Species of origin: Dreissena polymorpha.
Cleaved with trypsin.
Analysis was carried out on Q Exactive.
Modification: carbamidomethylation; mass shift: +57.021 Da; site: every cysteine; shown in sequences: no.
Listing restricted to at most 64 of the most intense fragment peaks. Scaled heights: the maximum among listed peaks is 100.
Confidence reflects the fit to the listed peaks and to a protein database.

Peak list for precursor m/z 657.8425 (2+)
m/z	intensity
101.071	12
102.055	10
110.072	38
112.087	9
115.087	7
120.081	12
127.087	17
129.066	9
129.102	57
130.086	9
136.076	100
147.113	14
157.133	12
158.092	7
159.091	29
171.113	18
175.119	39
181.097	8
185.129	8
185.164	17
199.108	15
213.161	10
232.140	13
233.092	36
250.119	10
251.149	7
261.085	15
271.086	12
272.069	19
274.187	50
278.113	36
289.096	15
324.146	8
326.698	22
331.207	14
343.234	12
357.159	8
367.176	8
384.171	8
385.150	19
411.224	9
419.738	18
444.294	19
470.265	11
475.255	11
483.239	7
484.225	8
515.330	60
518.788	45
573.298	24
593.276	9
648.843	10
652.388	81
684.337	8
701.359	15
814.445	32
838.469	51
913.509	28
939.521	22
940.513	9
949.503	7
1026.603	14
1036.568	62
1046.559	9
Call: QCIVIQPSDVR
How sure: firm
Modifications: only the fixed ones
Chemical formula: C55H95N17O18S
Calculated monoisotopic mass: 1313.6762 Da
Explained intensity: 25%
Protein: Uncharacterized protein (DPMN_113837, A0A9D4QR66)
Position in protein: 49-59
Taxon: Dreissena polymorpha
Marked peaks: y1 = 175.12; y2 = 274.19; y5 = 573.30; y6 = 701.36; y7 = 814.45; y8 = 913.51; y9 = 1026.60; b2 = 289.10; y1-NH3 = 158.09; y6-NH3 = 684.34; b2-H2O = 271.09; b2-NH3 = 272.07; b3-H2O = 384.17; b3-NH3 = 385.15; b4-H2O = 483.24; b4-NH3 = 484.23; a1 = 101.07; prec-H2O²⁺ = 648.84; immonium R-NH3 = 112.09
Further peaks fit a co-eluting peptide: YNPTWHAIVGR (2+, m/z 657.34): y2 = 232.14; b2 = 278.11; y3 = 331.21; y4 = 444.29; y5 = 515.33; y6 = 652.39; y7 = 838.47; y8 = 939.52; y9 = 1036.57